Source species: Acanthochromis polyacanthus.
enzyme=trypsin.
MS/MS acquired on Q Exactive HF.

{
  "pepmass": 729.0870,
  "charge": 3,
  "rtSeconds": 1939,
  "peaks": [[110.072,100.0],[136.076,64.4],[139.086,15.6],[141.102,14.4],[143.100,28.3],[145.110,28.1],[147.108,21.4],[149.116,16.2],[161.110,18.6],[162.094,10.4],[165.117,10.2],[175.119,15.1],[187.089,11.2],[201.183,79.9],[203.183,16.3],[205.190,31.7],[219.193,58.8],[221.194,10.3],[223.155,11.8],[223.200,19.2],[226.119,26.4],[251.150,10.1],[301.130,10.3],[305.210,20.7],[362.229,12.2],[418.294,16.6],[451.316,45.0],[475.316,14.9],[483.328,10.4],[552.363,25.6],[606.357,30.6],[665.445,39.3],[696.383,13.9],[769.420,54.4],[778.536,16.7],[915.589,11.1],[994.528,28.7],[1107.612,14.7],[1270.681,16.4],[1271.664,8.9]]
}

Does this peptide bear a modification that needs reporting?
Yes, it is modified: an iTRAQ 8-plex tag on the N-terminus and an iTRAQ 8-plex tag on K13.

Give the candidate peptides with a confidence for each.
(itraq8)-GLMYPQIYHILTK(itraq8) (highly likely)

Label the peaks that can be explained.
110.072 -> H immonium, 136.076 -> Y immonium, 223.155 -> internal HI-CO, 226.119 -> internal PQ, 251.150 -> internal HI, 301.130 -> internal YH, 305.210 -> tag ion, 362.229 -> b1, 451.316 -> y1, 475.316 -> b2, 552.363 -> y2, 606.357 -> b3, 665.445 -> y3, 769.420 -> b4, 778.536 -> y4, 915.589 -> y5, 994.528 -> b6, 1107.612 -> b7, 1270.681 -> b8

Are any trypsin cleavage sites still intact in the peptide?
No missed cleavages.

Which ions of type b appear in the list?
b1, b2, b3, b4, b6, b7 and b8.

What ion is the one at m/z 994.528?
The ion b6 gives the peak at m/z 994.528; it corresponds to the first 6 residues (GLMYPQ), charge 1+.

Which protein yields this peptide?
Family with sequence similarity 120 member C (A0A3Q1F1Z2), residues 546 to 558 (shared; other genes: 1).